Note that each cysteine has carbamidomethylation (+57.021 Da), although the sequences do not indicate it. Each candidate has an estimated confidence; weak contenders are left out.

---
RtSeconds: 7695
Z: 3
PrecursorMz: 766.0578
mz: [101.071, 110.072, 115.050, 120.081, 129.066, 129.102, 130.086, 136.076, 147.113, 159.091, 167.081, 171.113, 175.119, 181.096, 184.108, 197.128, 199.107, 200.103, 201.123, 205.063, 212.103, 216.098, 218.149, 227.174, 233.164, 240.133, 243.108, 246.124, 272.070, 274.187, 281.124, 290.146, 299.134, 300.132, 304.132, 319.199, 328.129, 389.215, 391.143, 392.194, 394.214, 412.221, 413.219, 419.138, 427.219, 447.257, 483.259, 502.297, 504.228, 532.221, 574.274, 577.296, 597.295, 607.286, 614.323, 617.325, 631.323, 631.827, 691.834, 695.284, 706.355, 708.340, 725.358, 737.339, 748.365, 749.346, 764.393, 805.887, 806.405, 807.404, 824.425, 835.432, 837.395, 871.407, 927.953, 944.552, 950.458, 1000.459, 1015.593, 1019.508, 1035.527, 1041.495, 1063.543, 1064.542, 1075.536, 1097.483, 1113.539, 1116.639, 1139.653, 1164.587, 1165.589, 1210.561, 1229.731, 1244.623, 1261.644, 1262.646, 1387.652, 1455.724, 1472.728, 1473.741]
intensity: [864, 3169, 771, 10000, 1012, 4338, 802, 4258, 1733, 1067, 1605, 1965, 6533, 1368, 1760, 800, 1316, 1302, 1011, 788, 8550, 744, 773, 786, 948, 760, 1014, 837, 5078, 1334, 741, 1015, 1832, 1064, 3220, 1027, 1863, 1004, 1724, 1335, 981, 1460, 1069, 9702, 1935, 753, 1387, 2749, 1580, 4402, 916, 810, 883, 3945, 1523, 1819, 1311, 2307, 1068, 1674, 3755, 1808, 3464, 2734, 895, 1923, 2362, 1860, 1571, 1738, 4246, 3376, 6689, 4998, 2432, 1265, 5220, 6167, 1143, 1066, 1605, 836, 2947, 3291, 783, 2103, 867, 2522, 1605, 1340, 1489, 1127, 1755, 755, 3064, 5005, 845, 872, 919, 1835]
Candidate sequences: {"PNSLAGGQVPNPTLDAFDLVDR": "very strong"}
Modifications: none | Calculated monoisotopic mass: 2295.1495 Da | Matched intensity: 37% | Bond coverage: 18 of 21 | Organism: Mus musculus | Order taken from the database: P1-N2, P10-N11
Peak assignments: immonium F at 120.081, b2 at 212.103, y1 at 175.119, y8 at 950.458, b9 at 824.425, b8 at 725.358, y7 at 835.432, y9 iso1 at 1064.542, y11 at 1261.644, y9 at 1063.543, y4 at 502.297, y6 at 764.393, int. PTLD at 427.219, b3 at 299.134, y5 at 617.325, a2 at 184.108, b9-NH3 at 807.404, b11 at 1035.527, y10 iso1 at 1165.589, b4 at 412.221, b5 at 483.259, y10 at 1164.587, y11++ at 631.323, y2 at 290.146, int. GGQ at 243.108, y3 at 389.215, y13 at 1472.728, b7 at 597.295, y13-NH3 at 1455.724, immonium Q at 101.071, y11-NH3 at 1244.623, b3-H2O at 281.124
Another precursor seems to contribute: KGDIYFNSGDLLMIDRENFVYFHDR, charge 4, m/z 766.87; its peaks: y4 at 574.274, b5 at 577.296, y5 at 737.339, b10 at 1097.483

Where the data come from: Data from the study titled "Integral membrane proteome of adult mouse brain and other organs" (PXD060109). The material is from Mus musculus. Label-free quantitative proteomics of integral membrane fractions from brain and other organs of adult wild-type mice, used to compare the abundance of calcium transport systems (PMCA, NCX, SERCA) across tissues. There is one run per tissue. Conditions of this sample: genotype: wild type; material: kidney; extract: integral membrane fraction (carbonate-extracted); time: adult. Digestion protease: trypsin.